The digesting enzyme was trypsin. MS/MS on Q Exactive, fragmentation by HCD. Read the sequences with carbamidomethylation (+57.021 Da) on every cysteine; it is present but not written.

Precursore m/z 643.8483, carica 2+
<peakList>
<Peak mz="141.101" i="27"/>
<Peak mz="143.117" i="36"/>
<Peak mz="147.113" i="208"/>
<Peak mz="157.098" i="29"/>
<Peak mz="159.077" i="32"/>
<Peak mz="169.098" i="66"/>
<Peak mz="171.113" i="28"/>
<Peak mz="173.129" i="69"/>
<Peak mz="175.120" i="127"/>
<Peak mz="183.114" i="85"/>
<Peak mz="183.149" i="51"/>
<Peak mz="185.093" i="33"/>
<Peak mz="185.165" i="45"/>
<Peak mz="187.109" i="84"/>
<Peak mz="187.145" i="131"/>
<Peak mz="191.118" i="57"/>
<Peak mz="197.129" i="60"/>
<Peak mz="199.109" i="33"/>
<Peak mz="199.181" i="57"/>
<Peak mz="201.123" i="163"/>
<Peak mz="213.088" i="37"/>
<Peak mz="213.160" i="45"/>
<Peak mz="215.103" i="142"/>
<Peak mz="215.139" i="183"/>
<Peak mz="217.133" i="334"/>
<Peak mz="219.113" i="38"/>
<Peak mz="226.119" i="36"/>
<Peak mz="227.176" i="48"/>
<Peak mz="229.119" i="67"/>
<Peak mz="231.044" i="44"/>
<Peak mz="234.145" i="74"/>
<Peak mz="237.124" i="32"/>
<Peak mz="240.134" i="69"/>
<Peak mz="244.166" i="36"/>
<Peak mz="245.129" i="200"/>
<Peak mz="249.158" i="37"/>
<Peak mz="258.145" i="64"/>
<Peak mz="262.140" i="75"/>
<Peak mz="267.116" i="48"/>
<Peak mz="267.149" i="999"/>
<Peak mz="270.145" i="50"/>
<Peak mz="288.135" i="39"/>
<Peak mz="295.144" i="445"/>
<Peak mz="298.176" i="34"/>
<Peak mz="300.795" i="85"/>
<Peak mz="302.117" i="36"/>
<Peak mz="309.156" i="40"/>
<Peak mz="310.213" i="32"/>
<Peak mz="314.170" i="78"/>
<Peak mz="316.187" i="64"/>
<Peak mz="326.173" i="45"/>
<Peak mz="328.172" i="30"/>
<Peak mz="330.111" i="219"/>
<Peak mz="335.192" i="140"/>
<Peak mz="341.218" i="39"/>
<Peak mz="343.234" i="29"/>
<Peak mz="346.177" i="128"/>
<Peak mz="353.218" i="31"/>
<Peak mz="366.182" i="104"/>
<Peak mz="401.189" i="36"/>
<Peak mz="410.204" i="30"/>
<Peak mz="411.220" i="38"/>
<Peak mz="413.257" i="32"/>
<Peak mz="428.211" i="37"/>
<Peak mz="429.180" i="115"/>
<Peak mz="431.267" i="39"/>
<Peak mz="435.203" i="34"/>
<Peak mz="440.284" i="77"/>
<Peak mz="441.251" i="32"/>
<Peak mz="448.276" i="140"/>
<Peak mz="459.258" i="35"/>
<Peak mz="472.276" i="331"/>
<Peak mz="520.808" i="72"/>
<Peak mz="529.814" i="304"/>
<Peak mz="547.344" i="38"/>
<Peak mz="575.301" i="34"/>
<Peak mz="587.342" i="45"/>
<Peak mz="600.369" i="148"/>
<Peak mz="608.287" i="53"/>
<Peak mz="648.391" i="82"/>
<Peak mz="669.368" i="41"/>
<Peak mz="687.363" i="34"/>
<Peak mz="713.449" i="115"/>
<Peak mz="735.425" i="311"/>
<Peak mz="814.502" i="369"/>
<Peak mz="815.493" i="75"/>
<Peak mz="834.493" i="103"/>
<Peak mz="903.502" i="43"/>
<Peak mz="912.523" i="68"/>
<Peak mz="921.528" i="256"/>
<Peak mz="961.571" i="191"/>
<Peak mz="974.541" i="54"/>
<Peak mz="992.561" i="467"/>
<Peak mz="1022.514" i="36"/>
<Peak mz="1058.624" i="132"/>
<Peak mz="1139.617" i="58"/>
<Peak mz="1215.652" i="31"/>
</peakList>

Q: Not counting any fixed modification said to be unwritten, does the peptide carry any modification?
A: No.

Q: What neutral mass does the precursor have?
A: Result 1285.682 Da; calc: (m/z − 1.00728) × 2.

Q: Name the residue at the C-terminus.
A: K, that is, lysine.

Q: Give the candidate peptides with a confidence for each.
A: FFASVSTVLTSK (90%)

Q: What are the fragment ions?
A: 267.149 a2; 992.561 y10; 295.144 b2; 735.425 y7; 921.528 y9; 147.113 y1; 448.276 y4; 335.192 y3; 366.182 b3; 834.493 y8; 648.391 y6; 234.145 y2; 240.134 internal ASV-H2O; 258.145 internal ASV; 316.187 y6-NH3++; 547.344 y5; 435.203 b4-H2O

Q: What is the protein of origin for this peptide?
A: Hemoglobin alpha, adult chain 3 (Hba-a1, A0A0A0MP82), residues 131 to 142; the same sequence is also encoded elsewhere (other genes: 1).

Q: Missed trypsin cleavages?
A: There are none.